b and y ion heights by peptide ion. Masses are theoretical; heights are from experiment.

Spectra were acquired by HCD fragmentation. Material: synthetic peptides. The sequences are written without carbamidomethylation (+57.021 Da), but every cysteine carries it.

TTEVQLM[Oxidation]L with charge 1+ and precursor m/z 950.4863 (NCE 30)
mz[132.1019] = 7 = y1
mz[203.1026] = 22 = b2
mz[279.1373] = 70 = y2
mz[332.1452] = 100 = b3
mz[392.2214] = 68 = y3
mz[431.2137] = 61 = b4
mz[559.2722] = 48 = b5
mz[672.3563] = 59 = b6

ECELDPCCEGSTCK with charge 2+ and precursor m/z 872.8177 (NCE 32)
mz[147.1128] = 2 = y1
mz[290.0805] = 21 = b2
mz[307.1435] = 7 = y2
mz[408.1911] = 6 = y3
mz[419.1231] = 14 = b3
mz[495.2232] = 5 = y4
mz[501.1779] = 1 = y8²⁺
mz[532.2072] = 1 = b4
mz[549.7043] = 13 = y9²⁺
mz[552.2446] = 16 = y5
mz[647.2341] = 2 = b5
mz[681.2872] = 7 = y6
mz[841.3179] = 13 = y7
mz[1001.3485] = 9 = y8
mz[1098.4012] = 100 = y9
mz[1213.4282] = 19 = y10
mz[1326.5123] = 6 = y11
mz[1455.5549] = 4 = y12

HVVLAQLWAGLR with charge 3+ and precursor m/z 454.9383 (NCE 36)
mz[175.1190] = 28 = y1
mz[237.1346] = 41 = b2
mz[260.6657] = 6 = b5²⁺
mz[288.2030] = 5 = y2
mz[336.2030] = 40 = b3
mz[345.2245] = 34 = y3
mz[416.2616] = 100 = y4
mz[449.2871] = 52 = b4
mz[520.3242] = 45 = b5
mz[602.3409] = 92 = y5
mz[648.3828] = 31 = b6
mz[715.4250] = 29 = y6
mz[761.4669] = 7 = b7
mz[843.4835] = 1 = y7

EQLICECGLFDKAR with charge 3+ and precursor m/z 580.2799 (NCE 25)
mz[258.1085] = 6 = b2
mz[371.1925] = 3 = b3
mz[374.2510] = 2 = y3
mz[403.7296] = 1 = y7²⁺
mz[483.7449] = 5 = y8²⁺
mz[548.2662] = 11 = y9²⁺
mz[628.2816] = 100 = y10²⁺
mz[636.3464] = 2 = y5
mz[684.8235] = 46 = y11²⁺
mz[741.3656] = 39 = y12²⁺
mz[806.4519] = 2 = y7
mz[966.4825] = 2 = y8
mz[1095.5251] = 1 = y9

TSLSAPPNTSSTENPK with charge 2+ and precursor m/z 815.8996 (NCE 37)
mz[147.1128] = 7 = y1
mz[189.0870] = 26 = b2
mz[244.1656] = 43 = y2
mz[302.1711] = 4 = b3
mz[358.2085] = 17 = y3
mz[389.2031] = 7 = b4
mz[460.2402] = 2 = b5
mz[487.2511] = 6 = y4
mz[537.7567] = 24 = y10²⁺
mz[586.2831] = 88 = y11²⁺
mz[588.2988] = 10 = y5
mz[675.3308] = 14 = y6
mz[762.3629] = 16 = y7
mz[863.4105] = 16 = y8
mz[977.4534] = 19 = y9
mz[1074.5062] = 42 = y10
mz[1171.5590] = 100 = y11
mz[1242.5961] = 6 = y12
mz[1329.6281] = 5 = y13

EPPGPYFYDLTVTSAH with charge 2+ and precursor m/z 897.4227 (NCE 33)
mz[156.0768] = 100 = y1
mz[227.1139] = 23 = y2
mz[314.1459] = 31 = y3
mz[324.1554] = 4 = b3
mz[381.1768] = 2 = b4
mz[415.1936] = 80 = y4
mz[478.2296] = 1 = b5
mz[514.2620] = 19 = y5
mz[577.2798] = 2 = y10²⁺
mz[615.3097] = 24 = y6
mz[641.2930] = 2 = b6
mz[707.3379] = 9 = y12²⁺
mz[728.3937] = 18 = y7
mz[735.8486] = 2 = y13²⁺
mz[784.3750] = 18 = y14²⁺
mz[788.3614] = 2 = b7
mz[832.9014] = 23 = y15²⁺
mz[843.4207] = 19 = y8
mz[1006.4840] = 28 = y9
mz[1153.5524] = 24 = y10
mz[1316.6157] = 6 = y11
mz[1413.6685] = 8 = y12
mz[1470.6899] = 8 = y13
mz[1567.7427] = 19 = y14

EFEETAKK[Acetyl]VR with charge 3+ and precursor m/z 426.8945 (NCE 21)
mz[175.1190] = 3 = y1
mz[274.1874] = 3 = y2
mz[277.1183] = 2 = b2
mz[286.6976] = 4 = y4²⁺
mz[322.2161] = 20 = y5²⁺
mz[372.7400] = 63 = y6²⁺
mz[437.2613] = 73 = y7²⁺
mz[501.7826] = 100 = y8²⁺
mz[572.3879] = 2 = y4
mz[575.3168] = 6 = y9²⁺
mz[643.4250] = 1 = y5
mz[744.4727] = 1 = y6

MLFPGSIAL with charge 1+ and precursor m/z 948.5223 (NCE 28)
mz[203.1390] = 2 = y2
mz[245.1318] = 10 = b2
mz[392.2002] = 7 = b3
mz[546.2745] = 2 = b5
mz[557.3293] = 100 = y6
mz[633.3065] = 9 = b6
mz[704.3978] = 22 = y7
mz[746.3906] = 9 = b7
mz[817.4277] = 5 = b8

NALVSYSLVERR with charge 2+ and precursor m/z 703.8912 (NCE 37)
mz[175.1190] = 55 = y1
mz[186.0873] = 98 = b2
mz[299.1714] = 100 = b3
mz[331.2201] = 23 = y2
mz[380.2272] = 3 = y6²⁺
mz[398.2398] = 7 = b4
mz[460.2627] = 4 = y3
mz[461.7589] = 5 = y7²⁺
mz[485.2718] = 2 = b5
mz[505.2749] = 10 = y8²⁺
mz[554.8091] = 11 = y9²⁺
mz[559.3311] = 3 = y4
mz[611.3511] = 17 = y10²⁺
mz[646.8697] = 8 = y11²⁺
mz[672.4152] = 3 = y5
mz[735.3672] = 1 = b7
mz[759.4471] = 9 = y6
mz[922.5105] = 7 = y7
mz[1009.5425] = 23 = y8
mz[1108.6110] = 14 = y9
mz[1221.6949] = 3 = y10
mz[1232.6633] = 3 = b11

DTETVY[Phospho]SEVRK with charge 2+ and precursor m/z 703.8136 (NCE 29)
mz[147.1128] = 6 = y1
mz[217.0819] = 32 = b2
mz[303.2139] = 15 = y2
mz[346.1245] = 18 = b3
mz[402.2823] = 16 = y3
mz[431.1969] = 8 = y6²⁺
mz[447.1722] = 27 = b4
mz[480.7311] = 17 = y7²⁺
mz[531.2550] = 63 = y8²⁺
mz[531.3250] = 7 = y4
mz[546.2406] = 3 = b5
mz[595.7763] = 32 = y9²⁺
mz[618.3569] = 40 = y5
mz[630.7608] = 2 = b10²⁺
mz[646.3001] = 20 = y10²⁺
mz[789.2703] = 2 = b6
mz[861.3866] = 100 = y6
mz[960.4550] = 46 = y7
mz[1061.5027] = 51 = y8
mz[1190.5453] = 10 = y9
mz[1260.5144] = 3 = b10

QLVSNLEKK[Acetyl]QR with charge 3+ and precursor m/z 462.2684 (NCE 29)
mz[175.1190] = 7 = y1
mz[242.1499] = 6 = b2
mz[301.1927] = 8 = y4²⁺
mz[303.1775] = 8 = y2
mz[341.2183] = 2 = b3
mz[365.7140] = 5 = y5²⁺
mz[422.2560] = 15 = y6²⁺
mz[473.2831] = 28 = y3
mz[479.2774] = 17 = y7²⁺
mz[522.7935] = 100 = y8²⁺
mz[572.3276] = 70 = y9²⁺
mz[601.3780] = 26 = y4
mz[628.8697] = 6 = y10²⁺
mz[730.4206] = 21 = y5
mz[843.5047] = 6 = y6
mz[957.5476] = 1 = y7
mz[1044.5796] = 4 = y8

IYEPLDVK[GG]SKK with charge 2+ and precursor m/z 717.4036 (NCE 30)
mz[147.1128] = 5 = y1
mz[277.1547] = 53 = b2
mz[362.2398] = 5 = y3
mz[406.1973] = 15 = b3
mz[514.8086] = 77 = y8²⁺
mz[579.3299] = 15 = y9²⁺
mz[604.3777] = 8 = y4
mz[660.8615] = 15 = y10²⁺
mz[703.4461] = 13 = y5
mz[818.4730] = 13 = y6
mz[931.5571] = 7 = y7
mz[1028.6099] = 100 = y8
mz[1157.6525] = 27 = y9
mz[1320.7158] = 4 = y10